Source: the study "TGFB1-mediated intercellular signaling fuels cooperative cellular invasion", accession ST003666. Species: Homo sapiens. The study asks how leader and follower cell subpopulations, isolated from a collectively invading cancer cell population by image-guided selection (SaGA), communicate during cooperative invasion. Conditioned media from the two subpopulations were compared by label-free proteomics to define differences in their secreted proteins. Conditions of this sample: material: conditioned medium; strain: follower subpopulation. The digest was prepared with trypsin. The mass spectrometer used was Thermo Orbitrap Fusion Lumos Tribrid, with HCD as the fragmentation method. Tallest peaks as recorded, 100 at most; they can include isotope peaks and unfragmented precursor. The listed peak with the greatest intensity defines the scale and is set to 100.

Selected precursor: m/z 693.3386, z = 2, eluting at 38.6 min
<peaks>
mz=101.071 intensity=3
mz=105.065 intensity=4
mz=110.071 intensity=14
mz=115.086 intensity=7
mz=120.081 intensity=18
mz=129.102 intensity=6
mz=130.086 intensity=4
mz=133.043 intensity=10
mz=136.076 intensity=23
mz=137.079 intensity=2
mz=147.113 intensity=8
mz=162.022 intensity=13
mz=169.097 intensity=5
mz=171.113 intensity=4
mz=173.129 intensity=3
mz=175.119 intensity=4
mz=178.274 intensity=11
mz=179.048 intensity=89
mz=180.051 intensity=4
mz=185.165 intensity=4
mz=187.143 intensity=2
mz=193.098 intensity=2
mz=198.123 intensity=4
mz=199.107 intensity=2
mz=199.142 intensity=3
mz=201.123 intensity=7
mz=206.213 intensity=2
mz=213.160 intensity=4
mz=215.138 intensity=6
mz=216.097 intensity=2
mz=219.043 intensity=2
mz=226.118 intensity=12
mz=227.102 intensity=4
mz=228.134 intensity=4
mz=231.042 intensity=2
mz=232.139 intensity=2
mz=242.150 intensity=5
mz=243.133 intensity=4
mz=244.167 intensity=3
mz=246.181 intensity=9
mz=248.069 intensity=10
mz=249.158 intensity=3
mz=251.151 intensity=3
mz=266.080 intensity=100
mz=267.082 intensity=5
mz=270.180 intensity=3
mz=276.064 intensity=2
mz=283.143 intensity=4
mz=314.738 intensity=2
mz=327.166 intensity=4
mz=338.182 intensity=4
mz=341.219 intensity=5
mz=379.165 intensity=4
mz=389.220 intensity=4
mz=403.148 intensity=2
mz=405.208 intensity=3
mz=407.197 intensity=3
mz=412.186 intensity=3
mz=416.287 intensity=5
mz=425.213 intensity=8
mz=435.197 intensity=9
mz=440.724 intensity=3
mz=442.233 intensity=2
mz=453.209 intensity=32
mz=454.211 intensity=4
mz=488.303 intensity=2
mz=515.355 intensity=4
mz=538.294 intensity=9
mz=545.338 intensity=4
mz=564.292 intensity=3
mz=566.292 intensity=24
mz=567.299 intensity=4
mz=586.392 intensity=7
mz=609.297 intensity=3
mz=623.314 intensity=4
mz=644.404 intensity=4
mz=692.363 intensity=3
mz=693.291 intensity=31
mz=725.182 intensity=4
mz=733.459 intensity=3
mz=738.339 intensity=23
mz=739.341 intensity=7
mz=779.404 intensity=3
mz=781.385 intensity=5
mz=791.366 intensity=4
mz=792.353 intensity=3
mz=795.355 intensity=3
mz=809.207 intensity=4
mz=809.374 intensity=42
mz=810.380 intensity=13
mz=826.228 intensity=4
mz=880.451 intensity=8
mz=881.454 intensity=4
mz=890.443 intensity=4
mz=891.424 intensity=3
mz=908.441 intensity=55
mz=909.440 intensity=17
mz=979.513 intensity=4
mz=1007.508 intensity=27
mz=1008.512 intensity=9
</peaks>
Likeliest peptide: DLSHIGDAVVISC(+57.02)
Estimated probability: 99%
Next best: n/a
Modifications: carbamidomethylation on C13; Formula: C58H96N16O21S; Calculated mass: 1384.6657 Da; Precursor mass error: -2.2 ppm; Protein: Proliferating cell nuclear antigen (PCNA, P12004); Location: 150-162; Measured neutral mass: 1384.663 Da; Termini: one end was not made by the enzyme
Labelled peaks: 179.048 y1 | 266.080 y2 | 379.165 y3 | 453.209 b4 | 566.292 b5 | 623.314 b6 | 738.339 b7 | 809.374 b8 | 908.441 b9 | 1007.508 b10 | 248.069 y2-H2O | 435.197 b4-H2O | 791.366 b8-H2O | 890.443 b9-H2O | 201.123 a2 | 425.213 a4 | 538.294 a5 | 781.385 a8 | 880.451 a9 | 979.513 a10 | 171.113 IG internal | 185.165 VI-CO internal | 199.142 VV internal | 213.160 VI internal | 251.151 HI internal | 270.180 AVV internal | 338.182 LSH internal | 110.071 imm. H | 133.043 imm. C(cam) | 180.051 y1 13C | 267.082 y2 13C | 454.211 b4 13C | 567.299 b5 13C | 739.341 b7 13C | 810.380 b8 13C | 881.454 a9 13C | 909.440 b9 13C | 1008.512 b10 13C